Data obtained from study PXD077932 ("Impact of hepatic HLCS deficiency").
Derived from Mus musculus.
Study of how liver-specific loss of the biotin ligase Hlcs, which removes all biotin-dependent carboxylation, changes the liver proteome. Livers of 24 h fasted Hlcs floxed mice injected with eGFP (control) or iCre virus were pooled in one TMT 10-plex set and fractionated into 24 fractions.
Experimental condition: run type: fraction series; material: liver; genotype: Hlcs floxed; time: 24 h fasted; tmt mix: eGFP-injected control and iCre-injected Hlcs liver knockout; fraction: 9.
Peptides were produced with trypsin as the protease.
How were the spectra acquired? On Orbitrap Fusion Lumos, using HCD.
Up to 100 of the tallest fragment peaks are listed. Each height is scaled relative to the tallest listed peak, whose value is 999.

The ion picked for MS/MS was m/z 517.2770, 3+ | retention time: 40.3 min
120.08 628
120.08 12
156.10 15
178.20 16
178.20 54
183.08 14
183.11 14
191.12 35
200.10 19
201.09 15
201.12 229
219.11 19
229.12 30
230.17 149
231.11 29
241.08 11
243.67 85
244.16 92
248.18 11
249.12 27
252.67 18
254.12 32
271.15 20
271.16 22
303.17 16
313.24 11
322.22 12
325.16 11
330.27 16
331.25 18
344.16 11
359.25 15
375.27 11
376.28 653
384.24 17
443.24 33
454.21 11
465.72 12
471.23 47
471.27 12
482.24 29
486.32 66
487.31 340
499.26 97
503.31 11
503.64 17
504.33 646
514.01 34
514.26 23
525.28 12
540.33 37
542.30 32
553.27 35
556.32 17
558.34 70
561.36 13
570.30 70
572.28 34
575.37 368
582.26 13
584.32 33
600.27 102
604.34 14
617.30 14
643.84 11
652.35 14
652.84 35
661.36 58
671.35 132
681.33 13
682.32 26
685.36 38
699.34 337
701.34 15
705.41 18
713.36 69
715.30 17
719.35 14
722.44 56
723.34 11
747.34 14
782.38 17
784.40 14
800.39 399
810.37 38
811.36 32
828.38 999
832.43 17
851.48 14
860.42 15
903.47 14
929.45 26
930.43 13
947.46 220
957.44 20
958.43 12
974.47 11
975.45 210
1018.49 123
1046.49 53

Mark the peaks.
376.28 y1
504.33 y2
252.67 y2++
575.37 y3
722.44 y4
851.48 y5
604.34 y8++
661.36 y9++
229.12 b2
499.26 b4
570.30 b5
699.34 b6
828.38 b7
975.45 b8
1046.49 b9
359.25 y1-NH3
486.32 y2-H2O
487.31 y2-NH3
244.16 y2-NH3++
558.34 y3-NH3
705.41 y4-NH3
652.35 y9-H2O++
652.84 y9-NH3++
482.24 b4-NH3
553.27 b5-NH3
681.33 b6-H2O
682.32 b6-NH3
810.37 b7-H2O
811.36 b7-NH3
957.44 b8-H2O
958.43 b8-NH3
201.12 a2
471.27 a4
542.30 a5
671.35 a6
800.39 a7
947.46 a8
1018.49 a9
183.08 int(AE-H2O)
191.12 int(FA-CO)
200.10 int(AQ)
201.09 int(AE)
219.11 int(FA)
271.15 int(NR)
384.24 int(LNR)
471.23 int(NRAE)
120.08 imm(F)
230.17 cleaved tag

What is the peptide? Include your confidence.
1. DLNRAEEFAQK(tmt) - confident

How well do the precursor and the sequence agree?
Expected m/z 517.2772; deviation -0.5 ppm.

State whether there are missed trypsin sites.
1 in total, after R4.

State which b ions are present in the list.
b2, b4, b5, b6, b7, b8 and b9.

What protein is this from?
Trans-1,2-dihydrobenzene-1,2-diol dehydrogenase (Dhdh, Q9DBB8), residues 38 to 48.